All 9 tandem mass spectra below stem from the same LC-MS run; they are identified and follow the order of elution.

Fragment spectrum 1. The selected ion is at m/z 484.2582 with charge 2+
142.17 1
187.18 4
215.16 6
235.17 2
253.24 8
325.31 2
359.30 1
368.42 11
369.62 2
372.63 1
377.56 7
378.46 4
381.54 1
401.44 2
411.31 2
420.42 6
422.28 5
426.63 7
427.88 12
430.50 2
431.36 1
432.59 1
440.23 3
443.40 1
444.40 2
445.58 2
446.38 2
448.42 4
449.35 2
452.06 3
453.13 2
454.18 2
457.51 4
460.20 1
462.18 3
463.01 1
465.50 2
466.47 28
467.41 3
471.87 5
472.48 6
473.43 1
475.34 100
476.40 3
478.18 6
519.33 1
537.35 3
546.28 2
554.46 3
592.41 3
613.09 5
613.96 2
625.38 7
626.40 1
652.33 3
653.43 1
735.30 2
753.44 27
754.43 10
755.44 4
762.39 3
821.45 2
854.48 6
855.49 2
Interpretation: ITTDDKFK
Probability correct: 0.99
Could also be: none in contention
Molecular formula: C43H70N10O15
Measured neutral mass: 966.502 Da
Annotated peaks:
142.17 1 n/a
187.18 4 a2
215.16 6 b2
235.17 2 n/a
253.24 8 n/a
325.31 2 n/a
359.30 1 n/a
368.42 11 y6-H2O²⁺
369.62 2 n/a
372.63 1 n/a
377.56 7 n/a
378.46 4 n/a
381.54 1 n/a
401.44 2 n/a
411.31 2 n/a
420.42 6 n/a
422.28 5 y3
426.63 7 n/a
427.88 12 y7²⁺
430.50 2 n/a
431.36 1 n/a
432.59 1 n/a
440.23 3 n/a
443.40 1 n/a
444.40 2 n/a
445.58 2 n/a
446.38 2 n/a
448.42 4 n/a
449.35 2 n/a
452.06 3 n/a
453.13 2 n/a
454.18 2 n/a
457.51 4 n/a
460.20 1 n/a
462.18 3 n/a
463.01 1 n/a
465.50 2 n/a
466.47 28 n/a
467.41 3 n/a
471.87 5 n/a
472.48 6 n/a
473.43 1 n/a
475.34 100 prec-H2O²⁺
476.40 3 n/a
478.18 6 n/a
519.33 1 n/a
537.35 3 y4
546.28 2 b5
554.46 3 n/a
592.41 3 n/a
613.09 5 n/a
613.96 2 n/a
625.38 7 n/a
626.40 1 n/a
652.33 3 y5
653.43 1 y5+i
735.30 2 n/a
753.44 27 y6
754.43 10 y6+i
755.44 4 n/a
762.39 3 n/a
821.45 2 b7
854.48 6 y7
855.49 2 y7+i

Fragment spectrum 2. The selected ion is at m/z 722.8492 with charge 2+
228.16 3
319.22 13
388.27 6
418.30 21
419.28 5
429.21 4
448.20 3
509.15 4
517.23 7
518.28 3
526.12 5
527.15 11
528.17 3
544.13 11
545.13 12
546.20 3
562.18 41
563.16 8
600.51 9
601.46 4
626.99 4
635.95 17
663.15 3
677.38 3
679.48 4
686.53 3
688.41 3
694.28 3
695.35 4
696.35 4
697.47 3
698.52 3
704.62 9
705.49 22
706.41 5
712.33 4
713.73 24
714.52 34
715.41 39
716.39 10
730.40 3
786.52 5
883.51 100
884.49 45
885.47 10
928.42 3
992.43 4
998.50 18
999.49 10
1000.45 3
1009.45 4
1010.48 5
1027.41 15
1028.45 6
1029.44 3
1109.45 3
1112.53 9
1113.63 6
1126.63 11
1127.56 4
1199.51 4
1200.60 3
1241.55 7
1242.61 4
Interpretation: SSASNDPAPTVVDGK
Probability correct: 0.99
Could also be: none in contention
Molecular formula: C59H97N17O25
Protein match: Laccase-6 (CGI_10014280, K1PU89)
Location: 110-124
Protein's organism: Magallana gigas
Measured neutral mass: 1443.684 Da
Annotated peaks:
228.16 3 b3-H2O
319.22 13 y3
388.27 6 n/a
418.30 21 y4
419.28 5 n/a
429.21 4 b5-H2O
448.20 3 n/a
509.15 4 n/a
517.23 7 y5
518.28 3 y5+i
526.12 5 n/a
527.15 11 n/a
528.17 3 n/a
544.13 11 b6-H2O
545.13 12 b6-NH3
546.20 3 b6-NH3+i
562.18 41 b6
563.16 8 b6+i
600.51 9 y12²⁺
601.46 4 n/a
626.99 4 n/a
635.95 17 y13²⁺
663.15 3 n/a
677.38 3 n/a
679.48 4 y14²⁺
686.53 3 n/a
688.41 3 n/a
694.28 3 n/a
695.35 4 n/a
696.35 4 n/a
697.47 3 n/a
698.52 3 n/a
704.62 9 n/a
705.49 22 n/a
706.41 5 n/a
712.33 4 b8-H2O
713.73 24 prec-H2O²⁺
714.52 34 n/a
715.41 39 y7
716.39 10 y7+i
730.40 3 b8
786.52 5 y8
883.51 100 y9
884.49 45 y9+i
885.47 10 n/a
928.42 3 b10
992.43 4 n/a
998.50 18 y10
999.49 10 y10+i
1000.45 3 n/a
1009.45 4 b11-H2O
1010.48 5 b11-NH3
1027.41 15 b11
1028.45 6 b11+i
1029.44 3 n/a
1109.45 3 b12-NH3
1112.53 9 y11
1113.63 6 y11+i
1126.63 11 b12
1127.56 4 b12+i
1199.51 4 y12
1200.60 3 y12+i
1241.55 7 b13
1242.61 4 b13+i

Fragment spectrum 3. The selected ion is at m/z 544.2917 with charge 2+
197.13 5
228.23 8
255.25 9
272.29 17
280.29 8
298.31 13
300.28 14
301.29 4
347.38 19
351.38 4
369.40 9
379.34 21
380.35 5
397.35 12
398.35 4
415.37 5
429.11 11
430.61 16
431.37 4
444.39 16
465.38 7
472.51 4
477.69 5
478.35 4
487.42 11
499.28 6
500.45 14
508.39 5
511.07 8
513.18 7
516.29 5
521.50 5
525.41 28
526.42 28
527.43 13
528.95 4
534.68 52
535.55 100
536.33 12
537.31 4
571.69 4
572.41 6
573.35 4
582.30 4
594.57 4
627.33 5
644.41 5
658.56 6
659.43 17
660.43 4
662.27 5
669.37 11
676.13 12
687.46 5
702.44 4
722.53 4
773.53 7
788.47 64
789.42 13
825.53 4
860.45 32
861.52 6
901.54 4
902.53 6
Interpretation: WLESQPVTK
Probability correct: 0.99
Could also be: none in contention
Molecular formula: C50H78N12O15
Measured neutral mass: 1086.569 Da
Annotated peaks:
197.13 5 n/a
228.23 8 n/a
255.25 9 n/a
272.29 17 a2
280.29 8 n/a
298.31 13 n/a
300.28 14 b2
301.29 4 n/a
347.38 19 y3
351.38 4 n/a
369.40 9 n/a
379.34 21 n/a
380.35 5 n/a
397.35 12 n/a
398.35 4 n/a
415.37 5 n/a
429.11 11 n/a
430.61 16 n/a
431.37 4 n/a
444.39 16 y4
465.38 7 n/a
472.51 4 n/a
477.69 5 n/a
478.35 4 n/a
487.42 11 n/a
499.28 6 n/a
500.45 14 n/a
508.39 5 n/a
511.07 8 n/a
513.18 7 n/a
516.29 5 b4
521.50 5 n/a
525.41 28 n/a
526.42 28 n/a
527.43 13 n/a
528.95 4 n/a
534.68 52 n/a
535.55 100 prec-H2O²⁺
536.33 12 n/a
537.31 4 n/a
571.69 4 n/a
572.41 6 y5
573.35 4 n/a
582.30 4 n/a
594.57 4 n/a
627.33 5 b5-NH3
644.41 5 b5
658.56 6 n/a
659.43 17 y6
660.43 4 y6+i
662.27 5 n/a
669.37 11 n/a
676.13 12 n/a
687.46 5 n/a
702.44 4 n/a
722.53 4 n/a
773.53 7 n/a
788.47 64 y7
789.42 13 y7+i
825.53 4 n/a
860.45 32 n/a
861.52 6 n/a
901.54 4 y8
902.53 6 n/a

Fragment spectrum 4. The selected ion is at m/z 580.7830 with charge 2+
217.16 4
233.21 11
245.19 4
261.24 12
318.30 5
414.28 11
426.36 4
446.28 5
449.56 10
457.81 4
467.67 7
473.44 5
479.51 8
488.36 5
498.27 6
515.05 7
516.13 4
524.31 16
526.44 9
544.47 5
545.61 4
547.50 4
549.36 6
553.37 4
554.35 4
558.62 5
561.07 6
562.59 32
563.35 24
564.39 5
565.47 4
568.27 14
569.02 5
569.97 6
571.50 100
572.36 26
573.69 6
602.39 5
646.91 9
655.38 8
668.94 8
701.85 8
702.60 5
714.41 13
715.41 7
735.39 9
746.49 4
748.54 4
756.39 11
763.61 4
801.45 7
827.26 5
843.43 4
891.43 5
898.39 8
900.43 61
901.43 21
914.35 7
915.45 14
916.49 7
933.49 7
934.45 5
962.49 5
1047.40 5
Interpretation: IFGSTEYTSR
Probability correct: 0.99
Could also be: none in contention
Molecular formula: C51H77N13O18
Measured neutral mass: 1159.551 Da
Annotated peaks:
217.16 4 n/a
233.21 11 a2
245.19 4 y2-NH3
261.24 12 b2
318.30 5 b3
414.28 11 n/a
426.36 4 n/a
446.28 5 n/a
449.56 10 n/a
457.81 4 n/a
467.67 7 n/a
473.44 5 n/a
479.51 8 n/a
488.36 5 b5-H2O
498.27 6 n/a
515.05 7 n/a
516.13 4 n/a
524.31 16 y9²⁺
526.44 9 y4
544.47 5 n/a
545.61 4 n/a
547.50 4 n/a
549.36 6 n/a
553.37 4 n/a
554.35 4 n/a
558.62 5 n/a
561.07 6 n/a
562.59 32 n/a
563.35 24 n/a
564.39 5 n/a
565.47 4 n/a
568.27 14 n/a
569.02 5 n/a
569.97 6 n/a
571.50 100 prec-H2O²⁺
572.36 26 n/a
573.69 6 n/a
602.39 5 n/a
646.91 9 n/a
655.38 8 y5
668.94 8 n/a
701.85 8 n/a
702.60 5 n/a
714.41 13 n/a
715.41 7 n/a
735.39 9 n/a
746.49 4 n/a
748.54 4 n/a
756.39 11 y6
763.61 4 n/a
801.45 7 n/a
827.26 5 n/a
843.43 4 y7
891.43 5 n/a
898.39 8 n/a
900.43 61 y8
901.43 21 y8+i
914.35 7 n/a
915.45 14 n/a
916.49 7 n/a
933.49 7 n/a
934.45 5 n/a
962.49 5 n/a
1047.40 5 n/a

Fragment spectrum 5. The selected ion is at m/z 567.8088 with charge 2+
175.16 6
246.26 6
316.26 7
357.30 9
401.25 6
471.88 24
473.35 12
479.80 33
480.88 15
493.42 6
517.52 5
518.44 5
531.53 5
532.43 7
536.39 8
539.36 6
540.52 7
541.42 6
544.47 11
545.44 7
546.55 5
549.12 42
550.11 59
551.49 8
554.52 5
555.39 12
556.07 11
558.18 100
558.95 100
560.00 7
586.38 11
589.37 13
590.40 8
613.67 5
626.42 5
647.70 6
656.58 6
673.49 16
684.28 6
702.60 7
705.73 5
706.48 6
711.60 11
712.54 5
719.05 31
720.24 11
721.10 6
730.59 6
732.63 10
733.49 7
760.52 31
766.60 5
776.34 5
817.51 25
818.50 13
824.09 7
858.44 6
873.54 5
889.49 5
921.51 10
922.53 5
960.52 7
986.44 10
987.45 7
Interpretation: SSSLSSLNIAR
Probability correct: 0.99
Could also be: none in contention
Molecular formula: C46H83N15O18
Measured neutral mass: 1133.603 Da
Annotated peaks:
175.16 6 n/a
246.26 6 y2
316.26 7 n/a
357.30 9 b4-H2O
401.25 6 n/a
471.88 24 y9-H2O²⁺
473.35 12 y4
479.80 33 n/a
480.88 15 n/a
493.42 6 n/a
517.52 5 n/a
518.44 5 n/a
531.53 5 n/a
532.43 7 n/a
536.39 8 n/a
539.36 6 n/a
540.52 7 n/a
541.42 6 n/a
544.47 11 n/a
545.44 7 n/a
546.55 5 n/a
549.12 42 n/a
550.11 59 n/a
551.49 8 n/a
554.52 5 n/a
555.39 12 n/a
556.07 11 n/a
558.18 100 n/a
558.95 100 n/a
560.00 7 n/a
586.38 11 y5
589.37 13 n/a
590.40 8 n/a
613.67 5 n/a
626.42 5 n/a
647.70 6 n/a
656.58 6 n/a
673.49 16 y6
684.28 6 n/a
702.60 7 n/a
705.73 5 n/a
706.48 6 n/a
711.60 11 n/a
712.54 5 n/a
719.05 31 n/a
720.24 11 n/a
721.10 6 n/a
730.59 6 n/a
732.63 10 n/a
733.49 7 n/a
760.52 31 y7
766.60 5 n/a
776.34 5 b8
817.51 25 n/a
818.50 13 n/a
824.09 7 n/a
858.44 6 n/a
873.54 5 y8
889.49 5 b9
921.51 10 n/a
922.53 5 n/a
960.52 7 n/a
986.44 10 n/a
987.45 7 n/a

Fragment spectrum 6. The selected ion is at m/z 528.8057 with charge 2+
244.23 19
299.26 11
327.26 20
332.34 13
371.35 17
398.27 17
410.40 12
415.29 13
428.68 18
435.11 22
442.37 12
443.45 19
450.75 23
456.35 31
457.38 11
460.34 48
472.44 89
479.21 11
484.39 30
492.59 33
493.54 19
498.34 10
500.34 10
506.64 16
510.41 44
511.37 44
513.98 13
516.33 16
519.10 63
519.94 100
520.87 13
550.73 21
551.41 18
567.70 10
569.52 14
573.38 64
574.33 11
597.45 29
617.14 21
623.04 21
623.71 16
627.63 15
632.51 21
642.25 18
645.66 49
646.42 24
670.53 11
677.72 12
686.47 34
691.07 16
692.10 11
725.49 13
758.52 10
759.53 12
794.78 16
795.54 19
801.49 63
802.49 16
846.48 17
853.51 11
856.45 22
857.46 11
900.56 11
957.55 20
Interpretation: VGVDLIQQGK
Probability correct: 0.99
Could also be: none in contention
Molecular formula: C46H81N13O15
Measured neutral mass: 1055.597 Da
Annotated peaks:
244.23 19 n/a
299.26 11 n/a
327.26 20 n/a
332.34 13 y3
371.35 17 b4
398.27 17 n/a
410.40 12 n/a
415.29 13 n/a
428.68 18 n/a
435.11 22 n/a
442.37 12 n/a
443.45 19 n/a
450.75 23 n/a
456.35 31 n/a
457.38 11 n/a
460.34 48 y4
472.44 89 n/a
479.21 11 n/a
484.39 30 b5
492.59 33 n/a
493.54 19 n/a
498.34 10 n/a
500.34 10 n/a
506.64 16 n/a
510.41 44 n/a
511.37 44 n/a
513.98 13 n/a
516.33 16 n/a
519.10 63 n/a
519.94 100 prec-H2O²⁺
520.87 13 n/a
550.73 21 n/a
551.41 18 n/a
567.70 10 n/a
569.52 14 n/a
573.38 64 y5
574.33 11 y5+i
597.45 29 b6
617.14 21 n/a
623.04 21 n/a
623.71 16 n/a
627.63 15 n/a
632.51 21 n/a
642.25 18 n/a
645.66 49 n/a
646.42 24 n/a
670.53 11 n/a
677.72 12 n/a
686.47 34 y6
691.07 16 n/a
692.10 11 n/a
725.49 13 b7
758.52 10 n/a
759.53 12 n/a
794.78 16 n/a
795.54 19 n/a
801.49 63 y7
802.49 16 y7+i
846.48 17 n/a
853.51 11 b8
856.45 22 n/a
857.46 11 n/a
900.56 11 y8
957.55 20 y9

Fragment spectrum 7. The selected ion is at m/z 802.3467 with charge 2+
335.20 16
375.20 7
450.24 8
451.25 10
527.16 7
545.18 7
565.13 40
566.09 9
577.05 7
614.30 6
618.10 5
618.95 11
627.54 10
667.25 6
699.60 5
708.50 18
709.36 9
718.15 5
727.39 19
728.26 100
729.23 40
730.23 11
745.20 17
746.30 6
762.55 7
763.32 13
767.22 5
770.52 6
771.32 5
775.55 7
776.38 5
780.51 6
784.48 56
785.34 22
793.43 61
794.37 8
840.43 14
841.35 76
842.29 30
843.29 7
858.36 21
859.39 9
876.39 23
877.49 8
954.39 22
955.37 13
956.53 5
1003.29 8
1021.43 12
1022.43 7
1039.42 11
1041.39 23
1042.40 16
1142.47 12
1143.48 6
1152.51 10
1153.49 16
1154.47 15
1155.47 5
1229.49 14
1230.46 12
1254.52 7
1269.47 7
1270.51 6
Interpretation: TSGESTSLLYDDC[Carbamidomethyl]R
Probability correct: 0.99
Could also be: none in contention
Molecular formula: C64H102N18O28S
Measured neutral mass: 1602.679 Da
Annotated peaks:
335.20 16 y2
375.20 7 b4
450.24 8 y3
451.25 10 n/a
527.16 7 n/a
545.18 7 b6-H2O
565.13 40 y4
566.09 9 y4+i
577.05 7 n/a
614.30 6 n/a
618.10 5 n/a
618.95 11 n/a
627.54 10 n/a
667.25 6 n/a
699.60 5 n/a
708.50 18 y12²⁺
709.36 9 n/a
718.15 5 n/a
727.39 19 n/a
728.26 100 y5
729.23 40 y5+i
730.23 11 n/a
745.20 17 n/a
746.30 6 n/a
762.55 7 n/a
763.32 13 b8
767.22 5 n/a
770.52 6 n/a
771.32 5 n/a
775.55 7 n/a
776.38 5 n/a
780.51 6 n/a
784.48 56 n/a
785.34 22 n/a
793.43 61 prec-H2O²⁺
794.37 8 n/a
840.43 14 n/a
841.35 76 y6
842.29 30 y6+i
843.29 7 n/a
858.36 21 b9-H2O
859.39 9 b9-H2O+i
876.39 23 b9
877.49 8 b9+i
954.39 22 y7
955.37 13 y7+i
956.53 5 n/a
1003.29 8 n/a
1021.43 12 b10-H2O
1022.43 7 n/a
1039.42 11 b10
1041.39 23 y8
1042.40 16 y8+i
1142.47 12 y9
1143.48 6 y9+i
1152.51 10 n/a
1153.49 16 n/a
1154.47 15 n/a
1155.47 5 n/a
1229.49 14 y10
1230.46 12 y10+i
1254.52 7 n/a
1269.47 7 b12
1270.51 6 b12+i

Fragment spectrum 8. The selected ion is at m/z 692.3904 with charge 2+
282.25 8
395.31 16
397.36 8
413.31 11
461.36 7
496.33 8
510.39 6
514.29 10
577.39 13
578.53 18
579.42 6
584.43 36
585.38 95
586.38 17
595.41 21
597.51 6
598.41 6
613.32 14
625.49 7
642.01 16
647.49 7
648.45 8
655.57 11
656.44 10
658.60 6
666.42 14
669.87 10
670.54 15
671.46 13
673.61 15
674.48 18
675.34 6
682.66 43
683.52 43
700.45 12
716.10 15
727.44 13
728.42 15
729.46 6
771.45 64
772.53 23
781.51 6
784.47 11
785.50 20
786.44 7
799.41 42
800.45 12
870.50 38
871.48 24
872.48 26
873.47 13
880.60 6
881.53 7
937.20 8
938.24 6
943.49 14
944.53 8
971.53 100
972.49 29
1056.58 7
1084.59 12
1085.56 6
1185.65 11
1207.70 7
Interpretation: TPTITVADPDLLK
Probability correct: 0.99
Could also be: none in contention
Molecular formula: C62H106N14O21
Measured neutral mass: 1382.766 Da
Annotated peaks:
282.25 8 b3-H2O
395.31 16 b4-H2O
397.36 8 n/a
413.31 11 b4
461.36 7 n/a
496.33 8 b5-H2O
510.39 6 n/a
514.29 10 b5
577.39 13 n/a
578.53 18 n/a
579.42 6 n/a
584.43 36 y11-H2O²⁺
585.38 95 y5
586.38 17 y5+i
595.41 21 b6-H2O
597.51 6 n/a
598.41 6 n/a
613.32 14 b6
625.49 7 n/a
642.01 16 y12²⁺
647.49 7 n/a
648.45 8 n/a
655.57 11 n/a
656.44 10 n/a
658.60 6 n/a
666.42 14 b7-H2O
669.87 10 n/a
670.54 15 n/a
671.46 13 n/a
673.61 15 n/a
674.48 18 n/a
675.34 6 n/a
682.66 43 n/a
683.52 43 prec-H2O²⁺
700.45 12 y6
716.10 15 n/a
727.44 13 n/a
728.42 15 n/a
729.46 6 n/a
771.45 64 y7
772.53 23 y7+i
781.51 6 b8-H2O
784.47 11 n/a
785.50 20 n/a
786.44 7 n/a
799.41 42 b8
800.45 12 b8+i
870.50 38 y8
871.48 24 y8+i
872.48 26 n/a
873.47 13 n/a
880.60 6 n/a
881.53 7 n/a
937.20 8 n/a
938.24 6 n/a
943.49 14 n/a
944.53 8 n/a
971.53 100 y9
972.49 29 y9+i
1056.58 7 n/a
1084.59 12 y10
1085.56 6 y10+i
1185.65 11 y11
1207.70 7 n/a

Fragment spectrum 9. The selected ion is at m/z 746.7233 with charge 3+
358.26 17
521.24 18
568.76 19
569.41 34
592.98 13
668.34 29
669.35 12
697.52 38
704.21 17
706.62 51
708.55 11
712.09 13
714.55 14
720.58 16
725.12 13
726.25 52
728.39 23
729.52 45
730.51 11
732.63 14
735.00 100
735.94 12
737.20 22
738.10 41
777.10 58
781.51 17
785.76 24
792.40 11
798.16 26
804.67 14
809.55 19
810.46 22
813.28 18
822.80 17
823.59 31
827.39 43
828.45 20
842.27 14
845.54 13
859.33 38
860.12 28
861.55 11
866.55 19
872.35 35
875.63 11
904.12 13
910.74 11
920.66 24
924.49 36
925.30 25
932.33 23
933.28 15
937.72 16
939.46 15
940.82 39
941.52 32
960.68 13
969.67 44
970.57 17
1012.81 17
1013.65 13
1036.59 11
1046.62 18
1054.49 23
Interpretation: QQLNEITPFIDGTLFYGPGK
Probability correct: 0.90
Could also be: none in contention
Molecular formula: C104H156N24O31
Measured neutral mass: 2237.148 Da
Annotated peaks:
358.26 17 y4
521.24 18 y5
568.76 19 n/a
569.41 34 n/a
592.98 13 b10²⁺
668.34 29 y6
669.35 12 y6+i
697.52 38 n/a
704.21 17 n/a
706.62 51 y13²⁺
708.55 11 n/a
712.09 13 n/a
714.55 14 n/a
720.58 16 n/a
725.12 13 n/a
726.25 52 b6
728.39 23 n/a
729.52 45 b13²⁺
730.51 11 n/a
732.63 14 n/a
735.00 100 n/a
735.94 12 n/a
737.20 22 n/a
738.10 41 n/a
777.10 58 b14-H2O²⁺
781.51 17 y7
785.76 24 n/a
792.40 11 n/a
798.16 26 n/a
804.67 14 n/a
809.55 19 n/a
810.46 22 n/a
813.28 18 n/a
822.80 17 n/a
823.59 31 n/a
827.39 43 b7
828.45 20 b7+i
842.27 14 n/a
845.54 13 n/a
859.33 38 b15²⁺
860.12 28 n/a
861.55 11 n/a
866.55 19 n/a
872.35 35 n/a
875.63 11 n/a
904.12 13 n/a
910.74 11 n/a
920.66 24 n/a
924.49 36 b8
925.30 25 b8+i
932.33 23 n/a
933.28 15 n/a
937.72 16 n/a
939.46 15 y9
940.82 39 b16²⁺
941.52 32 n/a
960.68 13 n/a
969.67 44 b17²⁺
970.57 17 n/a
1012.81 17 n/a
1013.65 13 n/a
1036.59 11 n/a
1046.62 18 b19²⁺ or y19-H2O²⁺
1054.49 23 y10

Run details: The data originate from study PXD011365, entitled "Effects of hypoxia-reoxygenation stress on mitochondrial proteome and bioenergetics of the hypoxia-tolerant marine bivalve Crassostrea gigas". Species of origin: Magallana gigas. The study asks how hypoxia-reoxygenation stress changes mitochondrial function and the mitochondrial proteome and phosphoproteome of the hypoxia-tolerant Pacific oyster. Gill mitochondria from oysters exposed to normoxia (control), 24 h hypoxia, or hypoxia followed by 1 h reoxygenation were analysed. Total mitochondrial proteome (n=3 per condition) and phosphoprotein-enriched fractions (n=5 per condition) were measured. Sample conditions: material: gill mitochondria; extract: phosphoprotein-enriched mitochondrial proteins. Protease: trypsin. Method used for fragmentation: CID. The fragment scans are low resolution (about ±0.5 m/z).